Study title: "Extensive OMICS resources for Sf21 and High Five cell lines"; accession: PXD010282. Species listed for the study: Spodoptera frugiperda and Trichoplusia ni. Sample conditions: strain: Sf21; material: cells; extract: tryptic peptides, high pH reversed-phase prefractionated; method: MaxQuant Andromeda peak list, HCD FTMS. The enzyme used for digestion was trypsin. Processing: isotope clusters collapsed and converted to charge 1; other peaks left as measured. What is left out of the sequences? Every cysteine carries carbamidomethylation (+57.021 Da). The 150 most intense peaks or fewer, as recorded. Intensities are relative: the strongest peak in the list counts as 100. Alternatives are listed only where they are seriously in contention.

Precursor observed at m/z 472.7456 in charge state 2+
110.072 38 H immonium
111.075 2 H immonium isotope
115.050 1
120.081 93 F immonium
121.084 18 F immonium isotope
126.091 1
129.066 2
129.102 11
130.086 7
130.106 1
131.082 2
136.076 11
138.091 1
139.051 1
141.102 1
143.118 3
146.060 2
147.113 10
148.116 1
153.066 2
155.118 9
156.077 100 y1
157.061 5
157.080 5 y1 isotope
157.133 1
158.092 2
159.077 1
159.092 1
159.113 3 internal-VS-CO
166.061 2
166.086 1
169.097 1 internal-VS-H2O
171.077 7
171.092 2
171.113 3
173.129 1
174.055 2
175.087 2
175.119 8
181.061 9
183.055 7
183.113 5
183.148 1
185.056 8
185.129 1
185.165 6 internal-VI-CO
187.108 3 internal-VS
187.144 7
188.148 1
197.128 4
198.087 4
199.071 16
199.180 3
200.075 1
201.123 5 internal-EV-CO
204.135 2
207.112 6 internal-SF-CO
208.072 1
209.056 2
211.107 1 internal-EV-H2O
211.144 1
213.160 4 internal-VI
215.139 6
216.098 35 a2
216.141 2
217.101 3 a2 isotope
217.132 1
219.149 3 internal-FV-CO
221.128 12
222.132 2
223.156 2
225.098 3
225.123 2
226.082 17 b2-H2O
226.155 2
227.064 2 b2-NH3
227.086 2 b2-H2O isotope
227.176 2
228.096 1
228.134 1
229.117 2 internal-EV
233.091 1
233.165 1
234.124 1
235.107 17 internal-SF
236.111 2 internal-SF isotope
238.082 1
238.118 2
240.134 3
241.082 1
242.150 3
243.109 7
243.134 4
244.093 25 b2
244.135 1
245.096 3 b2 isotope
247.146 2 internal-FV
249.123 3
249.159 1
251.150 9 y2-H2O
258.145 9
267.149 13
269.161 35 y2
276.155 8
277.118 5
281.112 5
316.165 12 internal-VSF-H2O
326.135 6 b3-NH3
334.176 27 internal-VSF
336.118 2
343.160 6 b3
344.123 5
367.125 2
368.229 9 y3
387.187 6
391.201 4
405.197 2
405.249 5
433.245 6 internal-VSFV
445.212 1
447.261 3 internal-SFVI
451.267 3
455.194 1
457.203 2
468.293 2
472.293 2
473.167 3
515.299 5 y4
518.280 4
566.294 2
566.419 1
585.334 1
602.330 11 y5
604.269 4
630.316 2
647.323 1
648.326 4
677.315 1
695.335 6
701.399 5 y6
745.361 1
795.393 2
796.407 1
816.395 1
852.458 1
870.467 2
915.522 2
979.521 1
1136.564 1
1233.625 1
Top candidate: NEVSFVIH, firm
Chemical formula: C43H65N11O13
Matched intensity: 59%
Backbone bonds with an ion: 6 of 7
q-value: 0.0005
Observed mass: 943.477 Da
Specificity: one end was not made by the enzyme